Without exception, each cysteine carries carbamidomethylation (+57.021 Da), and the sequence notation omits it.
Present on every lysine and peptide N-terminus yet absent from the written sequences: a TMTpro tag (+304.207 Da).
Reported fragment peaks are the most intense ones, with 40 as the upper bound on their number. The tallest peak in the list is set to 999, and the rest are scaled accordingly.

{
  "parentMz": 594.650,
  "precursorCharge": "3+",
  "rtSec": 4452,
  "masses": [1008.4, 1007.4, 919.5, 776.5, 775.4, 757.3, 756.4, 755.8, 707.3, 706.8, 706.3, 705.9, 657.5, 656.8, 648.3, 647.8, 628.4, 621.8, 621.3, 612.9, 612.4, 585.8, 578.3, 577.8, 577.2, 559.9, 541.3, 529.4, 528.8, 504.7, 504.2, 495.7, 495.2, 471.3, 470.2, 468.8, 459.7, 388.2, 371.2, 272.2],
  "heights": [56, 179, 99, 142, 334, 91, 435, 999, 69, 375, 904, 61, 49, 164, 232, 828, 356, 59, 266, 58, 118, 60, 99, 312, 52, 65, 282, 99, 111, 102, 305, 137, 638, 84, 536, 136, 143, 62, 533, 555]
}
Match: GSGIDDSAFSAVVPR (strong)
Molecular formula: C71[13C]7H125N19[15N]2O26 | Intensity explained: 78% | Bond coverage: 7 of 14 | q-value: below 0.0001 | Order not shown by the fragments: G1-S7, P14-R15
Explained peaks: 272.2 [y2], 371.2 [y3], 388.2 [y7 2+], 459.7 [b7-H2O 2+], 468.8 [b7 2+], 470.2 [y4], 471.3 [y4 isotope], 495.2 [b8-H2O 2+], 504.2 [b8 2+], 541.3 [y5], 577.8 [b9 2+], 612.4 [b10-H2O 2+], 621.3 [b10 2+], 628.4 [y6], 647.8 [b11-H2O 2+], 656.8 [b11 2+], 706.3 [b12 2+], 755.8 [b13 2+], 775.4 [y7], 776.5 [y7 isotope], 1007.4 [b8], 1008.4 [b8 isotope]

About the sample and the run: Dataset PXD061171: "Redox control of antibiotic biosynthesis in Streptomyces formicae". Origin (species): Streptomyces formicae. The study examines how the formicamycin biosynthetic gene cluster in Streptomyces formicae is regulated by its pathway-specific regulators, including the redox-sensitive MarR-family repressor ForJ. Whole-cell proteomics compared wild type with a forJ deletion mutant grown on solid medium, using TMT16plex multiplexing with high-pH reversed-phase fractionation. Protease: trypsin. Spectra from Orbitrap Eclipse, fragmentation method CID. Fragment masses are of low resolution, good to about 0.5 m/z.